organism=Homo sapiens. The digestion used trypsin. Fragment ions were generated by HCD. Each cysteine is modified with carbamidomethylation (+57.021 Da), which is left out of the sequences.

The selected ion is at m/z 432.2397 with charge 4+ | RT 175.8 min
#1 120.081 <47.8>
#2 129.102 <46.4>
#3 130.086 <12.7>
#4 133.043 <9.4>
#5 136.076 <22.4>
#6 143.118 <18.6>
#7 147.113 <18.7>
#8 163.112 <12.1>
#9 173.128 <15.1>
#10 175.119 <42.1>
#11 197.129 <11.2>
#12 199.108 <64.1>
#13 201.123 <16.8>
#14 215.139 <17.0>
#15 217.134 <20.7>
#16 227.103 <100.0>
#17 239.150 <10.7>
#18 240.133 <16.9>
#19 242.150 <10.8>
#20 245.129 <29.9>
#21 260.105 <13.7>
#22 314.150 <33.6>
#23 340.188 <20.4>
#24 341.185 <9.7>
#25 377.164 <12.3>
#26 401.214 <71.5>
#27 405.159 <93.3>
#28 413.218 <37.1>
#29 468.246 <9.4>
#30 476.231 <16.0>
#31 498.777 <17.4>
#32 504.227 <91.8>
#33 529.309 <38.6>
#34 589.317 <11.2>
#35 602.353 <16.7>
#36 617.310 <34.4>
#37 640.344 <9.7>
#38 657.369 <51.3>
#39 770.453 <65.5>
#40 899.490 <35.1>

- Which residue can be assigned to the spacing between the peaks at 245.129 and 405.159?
  That is a gap of 160.030, so it matches cysteine (C) with carbamidomethylation (residue mass 160.031).

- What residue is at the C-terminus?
  Arginine, symbol R.

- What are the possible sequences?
  PFCVILPEIQKPER [secure]

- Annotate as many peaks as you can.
  internal-PE at 227.103, b3 at 405.159, b4 at 504.227, y3 at 401.214, y6 at 770.453, internal-PE-CO at 199.108, y5 at 657.369, Imm-F at 120.081, y1 at 175.119, y4 at 529.309, y7 at 899.490, b5 at 617.310, b2 at 245.129, a2 at 217.134, internal-LPE at 340.188, y8(2+) at 498.777, a4 at 476.231, internal-CV at 260.105, a3 at 377.164, a5 at 589.317, internal-IQ at 242.150, y5-NH3 at 640.344, internal-PEIQ at 468.246, Imm-C(cam) at 133.043